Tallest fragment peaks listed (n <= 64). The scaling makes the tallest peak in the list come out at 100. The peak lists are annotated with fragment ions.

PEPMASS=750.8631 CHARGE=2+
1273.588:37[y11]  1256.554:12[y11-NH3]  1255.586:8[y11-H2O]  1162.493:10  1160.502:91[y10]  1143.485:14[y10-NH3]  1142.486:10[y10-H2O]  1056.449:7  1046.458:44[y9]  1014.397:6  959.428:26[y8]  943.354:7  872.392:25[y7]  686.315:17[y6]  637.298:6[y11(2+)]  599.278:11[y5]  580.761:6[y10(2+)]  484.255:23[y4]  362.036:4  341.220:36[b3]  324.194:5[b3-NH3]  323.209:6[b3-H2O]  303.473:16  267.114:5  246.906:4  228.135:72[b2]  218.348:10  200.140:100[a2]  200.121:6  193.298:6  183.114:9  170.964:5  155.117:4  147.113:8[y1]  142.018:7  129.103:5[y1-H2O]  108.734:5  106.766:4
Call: NLINSSWSDHEAK, 90%
Mods: none
Formula: C64H97N19O23
Calculated mass: 1499.7005 Da
Precursor mass error: +7.4 ppm
Matched intensity: 83%
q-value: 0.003
Protein: GH01576p (msk, Q86NK4)
Protein positions: 64-76
Stretches of unproven order: N1-L2, H10-A12

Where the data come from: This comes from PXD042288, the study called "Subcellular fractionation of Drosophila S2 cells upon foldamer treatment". Origin (species): Drosophila melanogaster. Cells were separated with a subcellular protein fractionation kit with an adapted MNase step, then digested by iST with SP3. Peptides were run on nanoLC C18 with a 50-min gradient and DDA on a Q Exactive HF or Orbitrap Exploris 480. Experimental condition: material: cultured cells; medium: Schneider's Drosophila medium; time: 48 h. Digestion of the proteins employed trypsin. Instrument and fragmentation method: Q Exactive HF, HCD.